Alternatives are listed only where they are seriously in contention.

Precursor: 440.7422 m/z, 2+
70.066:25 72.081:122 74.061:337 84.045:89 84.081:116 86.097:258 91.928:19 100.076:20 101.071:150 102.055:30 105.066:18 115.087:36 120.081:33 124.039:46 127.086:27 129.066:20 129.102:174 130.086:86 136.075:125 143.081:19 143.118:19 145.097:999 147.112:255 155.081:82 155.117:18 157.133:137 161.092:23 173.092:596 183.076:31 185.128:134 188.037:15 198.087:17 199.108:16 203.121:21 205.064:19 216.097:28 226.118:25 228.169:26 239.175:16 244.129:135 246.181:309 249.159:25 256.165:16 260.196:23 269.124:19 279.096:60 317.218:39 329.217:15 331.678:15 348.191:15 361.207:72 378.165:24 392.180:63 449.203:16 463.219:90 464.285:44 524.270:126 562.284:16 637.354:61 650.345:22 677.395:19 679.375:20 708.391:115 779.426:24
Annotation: 72.081 = imm(V), 74.061 = a1+, 84.081 = imm(K-NH3), 86.097 = imm(L/I), 115.087 = internal AA-CO, 129.102 = y1-H2O+, 130.086 = y1-NH3+, 136.075 = imm(Y), 143.081 = internal AA, 145.097 = a2+, 147.112 = y1+, 155.081 = b2-H2O+, 157.133 = internal AI-CO, 173.092 = b2+, 185.128 = internal AI, 226.118 = b3-H2O+, 228.169 = y2-H2O+, 244.129 = b3+, 246.181 = y2+, 256.165 = internal AAI, 279.096 = internal YD, 348.191 = internal AIY, 361.207 = y3+, 378.165 = internal YDV, 392.180 = internal IYD, 463.219 = internal AIYD, 524.270 = y4+, 637.354 = y5+, 708.391 = y6+, 779.426 = y7+
Match: TAAIYDVK - 99%
Modified residues: none
Bond coverage: 7 of 7
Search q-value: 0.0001
Source protein: Glutamate--tRNA ligase (gltX, F4LWU9)

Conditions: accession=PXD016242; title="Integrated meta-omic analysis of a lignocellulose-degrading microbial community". Conditions of this sample: organism: SEM1b microbial consortium (Ruminiclostridium thermocellum, Coprothermobacter proteolyticus, Methanothermobacter thermautotrophicus and others); material: cells from culture; medium: spruce cellulose medium; time: 18 h. Digested with trypsin. Measured on Q Exactive (HCD).